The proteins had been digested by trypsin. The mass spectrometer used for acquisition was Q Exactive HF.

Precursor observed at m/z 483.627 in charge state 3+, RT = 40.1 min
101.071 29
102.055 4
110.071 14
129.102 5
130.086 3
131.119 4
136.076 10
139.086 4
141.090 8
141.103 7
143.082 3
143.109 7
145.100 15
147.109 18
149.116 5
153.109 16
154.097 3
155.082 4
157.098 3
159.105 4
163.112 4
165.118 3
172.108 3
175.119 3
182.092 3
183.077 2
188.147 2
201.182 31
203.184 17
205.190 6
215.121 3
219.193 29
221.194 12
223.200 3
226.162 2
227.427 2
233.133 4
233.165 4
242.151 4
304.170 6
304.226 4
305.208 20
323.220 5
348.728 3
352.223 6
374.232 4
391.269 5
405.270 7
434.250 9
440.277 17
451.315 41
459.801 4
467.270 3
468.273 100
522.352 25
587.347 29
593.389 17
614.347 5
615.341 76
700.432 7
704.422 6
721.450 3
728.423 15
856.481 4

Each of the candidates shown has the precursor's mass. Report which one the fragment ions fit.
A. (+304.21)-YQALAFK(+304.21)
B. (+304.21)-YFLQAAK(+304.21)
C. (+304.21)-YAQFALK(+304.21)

Answer: B

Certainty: firm
Fragment assignments:
101.071: immonium Q
136.076: immonium Y
143.082: int. AA
226.162: y(1)^2+
305.208: cleaved tag
440.277: a(1)
451.315: y(1)
468.273: b(1)
522.352: y(2)
587.347: a(2)
593.389: y(3)
615.341: b(2)
700.432: a(3)
704.422: y(4)-NH3
721.450: y(4)
728.423: b(3)
856.481: b(4)